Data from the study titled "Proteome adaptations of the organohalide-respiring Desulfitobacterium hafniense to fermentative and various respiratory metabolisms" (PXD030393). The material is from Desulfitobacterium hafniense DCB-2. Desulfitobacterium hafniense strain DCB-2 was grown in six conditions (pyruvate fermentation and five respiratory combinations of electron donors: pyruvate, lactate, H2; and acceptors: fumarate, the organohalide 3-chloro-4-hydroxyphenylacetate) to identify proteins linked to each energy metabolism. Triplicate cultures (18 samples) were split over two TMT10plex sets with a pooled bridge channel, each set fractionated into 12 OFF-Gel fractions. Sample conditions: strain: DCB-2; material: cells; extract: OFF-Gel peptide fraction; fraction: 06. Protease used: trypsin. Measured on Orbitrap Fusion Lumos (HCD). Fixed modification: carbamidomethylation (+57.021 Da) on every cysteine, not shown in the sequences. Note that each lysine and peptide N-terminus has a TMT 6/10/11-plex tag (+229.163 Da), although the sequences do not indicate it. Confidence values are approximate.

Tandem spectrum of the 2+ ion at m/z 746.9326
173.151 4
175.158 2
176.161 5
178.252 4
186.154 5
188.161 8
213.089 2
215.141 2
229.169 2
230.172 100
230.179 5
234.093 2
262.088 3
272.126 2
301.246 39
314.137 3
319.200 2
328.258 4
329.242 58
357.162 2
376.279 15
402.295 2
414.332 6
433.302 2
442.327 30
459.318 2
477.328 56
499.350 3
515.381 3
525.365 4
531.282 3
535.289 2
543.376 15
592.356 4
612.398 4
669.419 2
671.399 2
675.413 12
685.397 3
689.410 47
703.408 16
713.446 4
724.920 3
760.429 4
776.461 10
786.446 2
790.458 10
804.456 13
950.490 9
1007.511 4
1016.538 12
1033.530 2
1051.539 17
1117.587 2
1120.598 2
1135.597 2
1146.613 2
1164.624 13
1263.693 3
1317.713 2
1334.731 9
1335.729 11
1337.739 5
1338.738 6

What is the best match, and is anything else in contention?
#1 VITCTPDTK (confidence 99%)

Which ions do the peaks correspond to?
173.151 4 n/a
175.158 2 n/a
176.161 5 n/a
178.252 4 n/a
186.154 5 n/a
188.161 8 n/a
213.089 2 internal PD
215.141 2 internal IT
229.169 2 n/a
230.172 100 whole tag
230.179 5 n/a
234.093 2 internal TC-CO
262.088 3 internal TC
272.126 2 n/a
301.246 39 a1
314.137 3 internal TPD
319.200 2 n/a
328.258 4 n/a
329.242 58 b1
357.162 2 n/a
376.279 15 y1
402.295 2 n/a
414.332 6 a2
433.302 2 n/a
442.327 30 b2
459.318 2 y2-H2O
477.328 56 y2
499.350 3 n/a
515.381 3 a3
525.365 4 b3-H2O
531.282 3 n/a
535.289 2 n/a
543.376 15 b3
592.356 4 y3
612.398 4 n/a
669.419 2 n/a
671.399 2 y4-H2O
675.413 12 a4
685.397 3 b4-H2O
689.410 47 y4
703.408 16 b4
713.446 4 n/a
724.920 3 n/a
760.429 4 n/a
776.461 10 a5
786.446 2 b5-H2O
790.458 10 y5
804.456 13 b5
950.490 9 y6
1007.511 4 n/a
1016.538 12 b7
1033.530 2 y7-H2O
1051.539 17 y7
1117.587 2 b8
1120.598 2 n/a
1135.597 2 n/a
1146.613 2 y8-H2O
1164.624 13 y8
1263.693 3 n/a
1317.713 2 n/a
1334.731 9 n/a
1335.729 11 n/a
1337.739 5 n/a
1338.738 6 n/a

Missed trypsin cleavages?
Missed sites: 0.